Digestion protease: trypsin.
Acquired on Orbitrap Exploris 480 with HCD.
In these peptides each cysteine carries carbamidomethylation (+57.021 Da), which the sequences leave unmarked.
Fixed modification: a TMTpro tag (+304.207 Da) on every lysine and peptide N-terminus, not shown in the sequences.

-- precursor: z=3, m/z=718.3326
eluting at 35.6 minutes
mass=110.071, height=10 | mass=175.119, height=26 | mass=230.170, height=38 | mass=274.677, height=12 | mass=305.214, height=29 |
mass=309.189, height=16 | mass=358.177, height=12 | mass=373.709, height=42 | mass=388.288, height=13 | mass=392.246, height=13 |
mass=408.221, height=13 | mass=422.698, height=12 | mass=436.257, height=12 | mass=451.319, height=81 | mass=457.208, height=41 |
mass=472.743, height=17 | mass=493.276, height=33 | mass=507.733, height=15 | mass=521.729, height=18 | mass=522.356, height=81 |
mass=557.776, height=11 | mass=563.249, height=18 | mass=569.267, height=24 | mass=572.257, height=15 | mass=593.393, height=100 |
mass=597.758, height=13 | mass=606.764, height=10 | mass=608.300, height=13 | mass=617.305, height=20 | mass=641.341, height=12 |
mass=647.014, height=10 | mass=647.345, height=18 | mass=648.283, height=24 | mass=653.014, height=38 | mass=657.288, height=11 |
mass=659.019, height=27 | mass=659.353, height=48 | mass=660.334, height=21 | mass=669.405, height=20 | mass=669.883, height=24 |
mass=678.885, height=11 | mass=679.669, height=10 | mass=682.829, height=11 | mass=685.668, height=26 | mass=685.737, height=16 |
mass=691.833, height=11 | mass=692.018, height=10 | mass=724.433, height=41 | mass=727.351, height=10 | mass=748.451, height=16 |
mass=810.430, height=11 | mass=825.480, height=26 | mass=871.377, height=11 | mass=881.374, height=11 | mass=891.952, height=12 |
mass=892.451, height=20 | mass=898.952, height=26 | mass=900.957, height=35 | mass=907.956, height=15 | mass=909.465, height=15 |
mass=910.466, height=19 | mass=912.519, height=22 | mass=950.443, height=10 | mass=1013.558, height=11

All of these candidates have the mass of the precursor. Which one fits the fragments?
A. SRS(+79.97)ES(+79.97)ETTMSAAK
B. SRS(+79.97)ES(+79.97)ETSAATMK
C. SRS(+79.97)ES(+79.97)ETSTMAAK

C: SRS(+79.97)ES(+79.97)ETSTMAAK. Match counts for b and y ions: 10 for A, 9 for B and 12 for C.

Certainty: very high, 99%
Fragment matches:
593.393,y3
451.319,y1
522.356,y2
373.709,b4-98^2
457.208,b5-98^2
724.433,y4
305.214,tag ion
825.480,y5
685.668,precursor-98^3
912.519,y6
521.729,b6-98^2
309.189,b3-98^2
572.257,b7-98^2
392.246,b1
358.177,b3^2
274.677,b2^2
422.698,b4^2
1013.558,y7
881.374,y12^2